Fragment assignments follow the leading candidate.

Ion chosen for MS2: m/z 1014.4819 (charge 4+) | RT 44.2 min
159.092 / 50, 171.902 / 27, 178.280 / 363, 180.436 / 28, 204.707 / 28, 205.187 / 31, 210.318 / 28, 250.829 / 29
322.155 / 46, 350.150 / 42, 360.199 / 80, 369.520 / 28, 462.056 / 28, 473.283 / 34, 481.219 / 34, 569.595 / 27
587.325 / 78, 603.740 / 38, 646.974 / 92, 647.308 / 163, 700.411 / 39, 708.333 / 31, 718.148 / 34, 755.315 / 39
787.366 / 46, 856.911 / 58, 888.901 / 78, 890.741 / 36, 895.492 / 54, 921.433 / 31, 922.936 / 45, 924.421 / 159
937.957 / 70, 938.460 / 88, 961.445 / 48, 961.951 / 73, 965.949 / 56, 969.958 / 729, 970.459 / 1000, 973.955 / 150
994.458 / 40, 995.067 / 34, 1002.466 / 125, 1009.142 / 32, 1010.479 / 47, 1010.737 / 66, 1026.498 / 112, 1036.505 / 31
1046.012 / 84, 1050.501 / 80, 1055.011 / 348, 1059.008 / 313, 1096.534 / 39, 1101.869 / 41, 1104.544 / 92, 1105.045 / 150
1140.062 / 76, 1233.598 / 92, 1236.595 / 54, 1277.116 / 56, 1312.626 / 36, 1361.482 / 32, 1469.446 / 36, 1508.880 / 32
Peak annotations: y4 = 360.199; y5 = 473.283; y6 = 587.325; y7 = 700.411; y17^2 = 856.911; y18^2 = 921.433; y19^2 = 969.958; y19^3 = 646.974; y20^2 = 1026.498; y21^2 = 1055.011; y22^2 = 1104.544; y23^2 = 1140.062; b2 = 350.150; b5 = 755.315; b15^2 = 888.901; b16^2 = 924.421; b17^2 = 973.955; b18^2 = 1002.466; b19^2 = 1059.008; y19-CH4SO^2 = 937.957; y19-NH3^2 = 961.445; y21-H2O^2 = 1046.012; b19-NH3^2 = 1050.501; a2 = 322.155; Imm-W = 159.092; y19^3 13C = 647.308; y19-CH4SO^2 13C = 938.460; y19-NH3^2 13C = 961.951; y19^2 13C = 970.459; y22^2 13C = 1105.045
Candidate: YWNQYPHQTLTASGEAVGLPEGQM(ox)GNSEVGHLNIGAGR
Est. probability: 0.90
Next best: none
Modifications: oxidation on M24; Molecular formula: C175H264N52O58S; Theoretical neutral mass: 4053.9028 Da; Precursor error: -1.1 ppm; Explained intensity: 73%; Bonds covered: 13 of 37; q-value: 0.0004; Taxon: Bacillus subtilis

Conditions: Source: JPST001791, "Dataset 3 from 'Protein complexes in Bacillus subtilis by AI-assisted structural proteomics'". The sample comes from Bacillus subtilis subsp. subtilis str. 168. Cleavage enzyme: trypsin. Data acquired on Orbitrap Fusion Lumos.